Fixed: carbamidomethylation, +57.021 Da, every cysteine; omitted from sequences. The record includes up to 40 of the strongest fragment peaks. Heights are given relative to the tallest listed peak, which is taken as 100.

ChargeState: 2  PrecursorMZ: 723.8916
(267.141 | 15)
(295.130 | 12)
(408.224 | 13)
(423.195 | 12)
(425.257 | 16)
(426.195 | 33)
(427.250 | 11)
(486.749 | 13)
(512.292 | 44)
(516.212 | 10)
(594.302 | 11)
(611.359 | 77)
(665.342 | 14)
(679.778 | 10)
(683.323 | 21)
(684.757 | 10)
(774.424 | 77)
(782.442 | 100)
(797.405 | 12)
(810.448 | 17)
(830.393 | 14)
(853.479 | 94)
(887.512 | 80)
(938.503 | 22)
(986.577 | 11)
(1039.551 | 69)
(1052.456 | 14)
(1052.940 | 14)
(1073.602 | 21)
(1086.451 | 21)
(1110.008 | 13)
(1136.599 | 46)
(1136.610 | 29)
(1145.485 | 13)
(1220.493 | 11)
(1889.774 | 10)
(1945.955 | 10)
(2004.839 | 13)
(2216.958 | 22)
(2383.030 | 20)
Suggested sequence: FFLWAPEQAPLK, probability 70% or something unlisted, probability 30%
Observed mass: 1445.769 Da
Peak annotations: y7 (782.44), y8 (853.48), y8^2 (427.25), y9 (1039.55), b3 (408.22), b4 (594.30), b5 (665.34), internal APEQ (426.20)

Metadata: The analysed material came from Mus musculus. Sample conditions: material: sperm from caudal epididymis; time: 8 weeks old; multiplexed genotypes: Tmem232 knockout and wild type. The proteins had been digested by trypsin. Recorded on timsTOF Pro. Note that fragments of known charge are reported as if singly charged.